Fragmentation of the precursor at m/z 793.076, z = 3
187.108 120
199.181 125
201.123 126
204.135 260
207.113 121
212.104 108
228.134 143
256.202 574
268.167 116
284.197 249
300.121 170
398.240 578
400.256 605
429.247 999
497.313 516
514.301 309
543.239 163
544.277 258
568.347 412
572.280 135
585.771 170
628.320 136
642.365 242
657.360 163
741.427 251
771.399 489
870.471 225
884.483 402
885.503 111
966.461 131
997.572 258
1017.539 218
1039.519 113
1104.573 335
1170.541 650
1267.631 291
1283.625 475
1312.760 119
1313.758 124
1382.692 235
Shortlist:
* (+57.02)-IINVAPSDSGVYSFEVQNPVGK - 0.75
* none of these - 0.25
Identified fragments:
204.135	y_2
400.256	y_4
514.301	y_5
642.365	y_6
741.427	y_7
870.471	y_8
1017.539	y_9
1104.573	y_10
1267.631	y_11
284.197	b_2
398.240	b_3
497.313	b_4
568.347	b_5
187.108	y_2-NH3
544.277	y_10-NH3++
256.202	a_2
212.104	internal NP
228.134	internal IN
268.167	internal VAP
300.121	internal PSD
543.239	internal PSDSGV

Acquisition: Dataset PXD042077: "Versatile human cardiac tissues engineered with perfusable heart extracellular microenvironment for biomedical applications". The sample was obtained from Sus scrofa domesticus. Peptides were produced with trypsin as the protease. Precursors were fragmented using HCD; instrument: Q Exactive HF.